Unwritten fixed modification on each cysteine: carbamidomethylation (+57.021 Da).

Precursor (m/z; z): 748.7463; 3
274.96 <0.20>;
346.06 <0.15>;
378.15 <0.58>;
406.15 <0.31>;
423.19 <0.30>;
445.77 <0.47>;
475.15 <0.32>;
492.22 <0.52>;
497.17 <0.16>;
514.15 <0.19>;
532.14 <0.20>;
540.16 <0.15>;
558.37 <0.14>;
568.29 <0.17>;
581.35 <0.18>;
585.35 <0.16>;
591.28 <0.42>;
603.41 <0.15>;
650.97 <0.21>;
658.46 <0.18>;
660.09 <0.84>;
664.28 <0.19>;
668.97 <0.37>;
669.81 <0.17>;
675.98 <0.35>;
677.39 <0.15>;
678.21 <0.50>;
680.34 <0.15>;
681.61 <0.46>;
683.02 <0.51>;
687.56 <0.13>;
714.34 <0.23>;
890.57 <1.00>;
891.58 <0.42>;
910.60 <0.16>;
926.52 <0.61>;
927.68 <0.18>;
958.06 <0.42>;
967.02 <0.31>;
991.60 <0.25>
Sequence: ALQGWKELPTETPLVSAYLK, 90%
Modified residues: none
Calculated mass: 2243.2202 Da
Error: -1.4 ppm
Bonds covered: 8 of 19
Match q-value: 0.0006
Measured neutral mass: 2243.217 Da
Residues whose order the peaks leave open: A1-L2, G4-L8, P9-E11, P13-L14, S16-A17, Y18-K20
Ion assignments: 890.57 (y8) | 660.09 (y12 2+) | 926.52 (b8) | 678.21 (b12 2+) | 445.77 (y8 2+) | 891.58 (y8 iso1) | 668.97 (b12-H2O 2+) | 967.02 (y17 2+) | 423.19 (y3) | 991.60 (y9) | 650.97 (y12-H2O 2+) | 581.35 (y5) | 927.68 (b8 iso1) | 680.34 (y6) | 687.56 (y18 3+)

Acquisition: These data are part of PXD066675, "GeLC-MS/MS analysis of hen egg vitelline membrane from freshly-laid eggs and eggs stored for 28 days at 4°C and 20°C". This one is from Gallus gallus. Sample conditions: strain: Lohmann Tradition laying hens; material: egg vitelline membrane; time: 28 days storage; treatment: storage at 20 °C. The digestion used trypsin. Acquisition instrument: LTQ Orbitrap Velos. The fragment scans are low resolution (about ±0.5 m/z).